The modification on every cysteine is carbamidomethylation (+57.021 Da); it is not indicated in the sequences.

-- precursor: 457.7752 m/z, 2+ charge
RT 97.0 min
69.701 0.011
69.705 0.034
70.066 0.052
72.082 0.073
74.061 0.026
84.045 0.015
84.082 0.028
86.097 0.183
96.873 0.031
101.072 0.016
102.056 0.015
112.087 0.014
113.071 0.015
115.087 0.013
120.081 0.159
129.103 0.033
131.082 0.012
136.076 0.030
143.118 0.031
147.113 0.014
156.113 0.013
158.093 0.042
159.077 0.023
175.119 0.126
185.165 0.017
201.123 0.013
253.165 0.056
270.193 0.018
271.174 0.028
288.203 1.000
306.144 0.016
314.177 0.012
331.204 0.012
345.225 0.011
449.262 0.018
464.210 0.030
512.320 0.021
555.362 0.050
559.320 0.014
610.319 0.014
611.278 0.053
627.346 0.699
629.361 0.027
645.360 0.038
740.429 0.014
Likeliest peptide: RLLEDLR
Conf.: 80%
Measured neutral mass: 913.536 Da
Peak identities:
69.701 0.011 = n/a
69.705 0.034 = n/a
70.066 0.052 = n/a
72.082 0.073 = n/a
74.061 0.026 = n/a
84.045 0.015 = immonium E-H2O
84.082 0.028 = n/a
86.097 0.183 = immonium L/I
96.873 0.031 = n/a
101.072 0.016 = n/a
102.056 0.015 = immonium E
112.087 0.014 = immonium R-NH3
113.071 0.015 = n/a
115.087 0.013 = n/a
120.081 0.159 = n/a
129.103 0.033 = n/a
131.082 0.012 = n/a
136.076 0.030 = n/a
143.118 0.031 = n/a
147.113 0.014 = n/a
156.113 0.013 = n/a
158.093 0.042 = y1-NH3
159.077 0.023 = n/a
175.119 0.126 = y1
185.165 0.017 = n/a
201.123 0.013 = n/a
253.165 0.056 = b2-NH3
270.193 0.018 = b2
271.174 0.028 = y2-NH3
288.203 1.000 = y2
306.144 0.016 = n/a
314.177 0.012 = b5²⁺
331.204 0.012 = n/a
345.225 0.011 = n/a
449.262 0.018 = prec-NH3²⁺
464.210 0.030 = n/a
512.320 0.021 = b4
555.362 0.050 = n/a
559.320 0.014 = n/a
610.319 0.014 = b5-NH3
611.278 0.053 = n/a
627.346 0.699 = b5
629.361 0.027 = n/a
645.360 0.038 = y5
740.429 0.014 = b6

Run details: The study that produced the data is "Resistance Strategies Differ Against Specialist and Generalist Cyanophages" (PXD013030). Experimental condition: organism: Synechococcus; treatment: cyanophage infection. Enzyme used for proteolysis: trypsin. Fragmentation was carried out by HCD, with Q Exactive as the instrument.